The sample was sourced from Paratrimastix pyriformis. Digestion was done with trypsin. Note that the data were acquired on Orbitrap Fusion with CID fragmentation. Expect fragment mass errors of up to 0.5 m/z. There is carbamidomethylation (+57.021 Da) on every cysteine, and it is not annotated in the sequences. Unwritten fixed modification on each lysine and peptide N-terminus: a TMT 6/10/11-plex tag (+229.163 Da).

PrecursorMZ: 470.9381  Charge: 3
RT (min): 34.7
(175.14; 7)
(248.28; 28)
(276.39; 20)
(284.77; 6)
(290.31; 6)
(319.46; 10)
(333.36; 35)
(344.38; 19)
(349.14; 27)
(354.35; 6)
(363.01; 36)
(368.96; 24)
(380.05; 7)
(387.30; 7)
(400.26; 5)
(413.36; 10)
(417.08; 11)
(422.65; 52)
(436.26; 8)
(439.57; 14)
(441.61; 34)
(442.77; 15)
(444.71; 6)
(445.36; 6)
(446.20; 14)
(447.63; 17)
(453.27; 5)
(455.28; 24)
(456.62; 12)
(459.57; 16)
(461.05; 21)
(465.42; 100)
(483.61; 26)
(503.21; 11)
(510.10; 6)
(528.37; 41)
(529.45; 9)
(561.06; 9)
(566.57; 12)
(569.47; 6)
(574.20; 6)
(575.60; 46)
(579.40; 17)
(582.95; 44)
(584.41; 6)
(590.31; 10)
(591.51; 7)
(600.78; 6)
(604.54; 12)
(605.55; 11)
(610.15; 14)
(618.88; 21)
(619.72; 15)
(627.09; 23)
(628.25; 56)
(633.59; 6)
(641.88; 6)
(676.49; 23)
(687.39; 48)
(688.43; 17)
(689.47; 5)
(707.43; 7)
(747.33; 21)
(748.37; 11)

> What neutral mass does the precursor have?
By the relation M = (m/z − 1.00728) × 3, M is 1409.792 Da.

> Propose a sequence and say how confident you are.
RPIQPSGPSSR
Match confidence: 0.99

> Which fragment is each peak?
344.38  y7^2+
349.14  y3
363.01  b4^2+
446.20  y4
483.61  b7^2+
503.21  y5
566.57  b9-H2O^2+
575.60  b9^2+
579.40  b3-NH3
590.31  y6
618.88  b10^2+
687.39  y7
688.43  y7 13C
707.43  b4-NH3

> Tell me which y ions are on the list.
y3, y4, y5, y6 and y7.

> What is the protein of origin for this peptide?
Uncharacterized protein (PAPYR_8679, A0ABQ8UFI6), residues 15 to 25.

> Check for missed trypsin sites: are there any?
Missed cleavages: none.

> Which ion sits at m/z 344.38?
m/z 344.38 is due to y7^2+, that is, the last 7 residues (PSGPSSR), charge 2+.